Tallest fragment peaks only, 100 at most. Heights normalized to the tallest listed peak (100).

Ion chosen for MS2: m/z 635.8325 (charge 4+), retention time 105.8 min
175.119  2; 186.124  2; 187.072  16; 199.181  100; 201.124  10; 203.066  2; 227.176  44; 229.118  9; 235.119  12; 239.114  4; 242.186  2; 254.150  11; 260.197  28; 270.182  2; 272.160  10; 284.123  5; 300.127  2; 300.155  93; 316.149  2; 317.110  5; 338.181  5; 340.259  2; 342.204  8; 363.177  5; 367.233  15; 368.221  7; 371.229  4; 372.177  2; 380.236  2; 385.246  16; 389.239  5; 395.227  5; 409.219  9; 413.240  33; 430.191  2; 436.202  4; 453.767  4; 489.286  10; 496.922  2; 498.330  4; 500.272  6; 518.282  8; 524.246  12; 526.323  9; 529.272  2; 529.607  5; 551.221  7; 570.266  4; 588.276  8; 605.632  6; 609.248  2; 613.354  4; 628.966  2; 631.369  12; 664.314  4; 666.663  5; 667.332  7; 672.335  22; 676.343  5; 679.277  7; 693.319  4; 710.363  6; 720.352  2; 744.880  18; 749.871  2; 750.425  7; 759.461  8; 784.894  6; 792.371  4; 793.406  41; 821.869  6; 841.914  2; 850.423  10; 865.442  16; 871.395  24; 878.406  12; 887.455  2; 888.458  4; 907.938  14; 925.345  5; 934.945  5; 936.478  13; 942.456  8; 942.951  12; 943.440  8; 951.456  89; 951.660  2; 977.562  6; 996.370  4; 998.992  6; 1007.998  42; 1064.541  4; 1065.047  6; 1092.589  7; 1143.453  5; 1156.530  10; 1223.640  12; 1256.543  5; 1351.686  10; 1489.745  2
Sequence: ADLLIISDNPHQMDAFKLEEIK
Confidence: 99%
Modified residues: none
Mass error: +0.7 ppm
Explained intensity: 75%
Bond coverage: 19 of 21
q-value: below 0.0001
Ions assigned: 187.072 b2, 199.181 internal LL-CO, 201.124 internal IS, 203.066 internal SD, 227.176 internal LL, 229.118 internal DL, 235.119 internal PH, 242.186 y2-H2O, 260.197 y2, 272.160 a3, 300.155 b3, 316.149 internal ISD, 317.110 internal SDN, 340.259 internal LLI, 342.204 internal DLL, 363.177 internal PHQ, 371.229 y3-H2O, 372.177 internal LEE, 380.236 y6^2+, 385.246 a4, 389.239 y3, 395.227 b4-H2O, 413.240 b4, 430.191 internal ISDN, 453.767 y7^2+, 489.286 y8^2+, 496.922 y12^3+, 498.330 a5, 500.272 y4-H2O, 518.282 y4, 526.323 b5, 529.272 y13^3+, 605.632 y15^3+, 609.248 internal PHQMD, 613.354 y5-H2O, 631.369 y5, 672.335 y17^3+, 676.343 y11^2+, 744.880 y12^2+, 759.461 y6, 784.894 y13-NH3^2+, 793.406 y13^2+, 841.914 y14-NH3^2+, 850.423 y14^2+, 907.938 y15^2+, 942.456 y16-H2O^2+, 942.951 y16-NH3^2+, 951.456 y16^2+, 977.562 y8, 998.992 y17-H2O^2+, 1007.998 y17^2+, 1064.541 y18^2+, 1065.047 y18^2+ 13C, 1092.589 y9, 1223.640 y10, 1351.686 y11

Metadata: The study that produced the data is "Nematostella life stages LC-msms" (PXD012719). Taxon: Nematostella vectensis. Protease used: trypsin. Data were collected with HCD fragmentation on Q Exactive.